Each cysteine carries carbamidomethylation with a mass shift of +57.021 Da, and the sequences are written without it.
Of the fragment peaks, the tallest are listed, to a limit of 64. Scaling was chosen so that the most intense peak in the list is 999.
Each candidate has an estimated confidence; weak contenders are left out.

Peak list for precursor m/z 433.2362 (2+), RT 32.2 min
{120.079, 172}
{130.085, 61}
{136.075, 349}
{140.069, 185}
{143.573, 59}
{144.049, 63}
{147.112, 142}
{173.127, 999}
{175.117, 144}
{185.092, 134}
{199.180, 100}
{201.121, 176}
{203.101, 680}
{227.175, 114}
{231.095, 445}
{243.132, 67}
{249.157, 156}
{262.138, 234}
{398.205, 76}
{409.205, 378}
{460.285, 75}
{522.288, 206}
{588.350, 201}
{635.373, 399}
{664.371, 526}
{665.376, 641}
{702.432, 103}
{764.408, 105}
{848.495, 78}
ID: TELLFDK, tentative; TEILFDK, tentative
The sequence fits with Ile and with Leu.
Peaks accounted for under the best match: 120.079 [Imm-F] | 130.085 [y1-NH3+] | 147.112 [y1+] | 203.101 [a2+] | 231.095 [b2+] | 262.138 [y2+] | 409.205 [y3+] | 522.288 [y4+] | 635.373 [y5+] | 764.408 [y6+]

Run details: Digestion: trypsin. Spectra were recorded on Orbitrap Exploris 480 using HCD fragmentation.